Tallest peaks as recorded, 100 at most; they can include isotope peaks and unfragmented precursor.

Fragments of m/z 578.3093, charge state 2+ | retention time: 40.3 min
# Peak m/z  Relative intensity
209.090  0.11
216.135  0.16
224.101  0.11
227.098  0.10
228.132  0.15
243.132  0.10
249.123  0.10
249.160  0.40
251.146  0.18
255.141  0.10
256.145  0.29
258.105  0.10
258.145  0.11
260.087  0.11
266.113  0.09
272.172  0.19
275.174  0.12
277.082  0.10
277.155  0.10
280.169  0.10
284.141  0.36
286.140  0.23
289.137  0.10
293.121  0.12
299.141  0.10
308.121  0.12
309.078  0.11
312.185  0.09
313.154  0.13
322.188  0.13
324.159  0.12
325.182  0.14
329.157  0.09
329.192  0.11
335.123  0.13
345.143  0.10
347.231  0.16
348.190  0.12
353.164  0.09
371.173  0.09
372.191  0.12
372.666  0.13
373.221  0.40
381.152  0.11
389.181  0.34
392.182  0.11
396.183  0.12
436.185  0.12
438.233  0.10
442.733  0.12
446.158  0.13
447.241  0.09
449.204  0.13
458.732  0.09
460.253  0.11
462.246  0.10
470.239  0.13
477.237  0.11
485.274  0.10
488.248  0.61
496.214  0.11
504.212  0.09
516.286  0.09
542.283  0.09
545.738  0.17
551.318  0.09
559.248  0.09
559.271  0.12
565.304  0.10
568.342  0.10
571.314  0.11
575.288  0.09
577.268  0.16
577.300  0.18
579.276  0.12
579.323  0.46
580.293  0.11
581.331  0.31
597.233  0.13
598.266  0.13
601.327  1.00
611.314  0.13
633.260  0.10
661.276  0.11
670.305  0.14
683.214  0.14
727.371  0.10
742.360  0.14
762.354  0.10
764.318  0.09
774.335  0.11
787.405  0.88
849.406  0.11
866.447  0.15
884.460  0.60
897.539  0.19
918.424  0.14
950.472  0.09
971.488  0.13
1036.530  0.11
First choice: LASPWLDTPR, probability 0.99
Modifications: none
Formula: C53H82N14O15
Theoretical neutral mass: 1154.6084 Da
Backbone bonds with an ion: 7 of 9
Precursor neutral mass: 1154.604 Da
Ion assignments:
y(2): 272.172
y(3): 373.221
y(4): 488.248
y(5): 601.327
y(6): 787.405
y(7)++: 442.733
y(8): 971.488
b(8): 884.460
y(2)-NH3: 255.141
y(4)-H2O: 470.239
y(8)-H2O++: 477.237
b(8)-H2O: 866.447
SPW internal: 371.173

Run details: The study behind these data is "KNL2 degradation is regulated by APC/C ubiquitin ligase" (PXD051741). Organism of origin: Arabidopsis thaliana. The digestion used trypsin. Acquisition was done on maXis.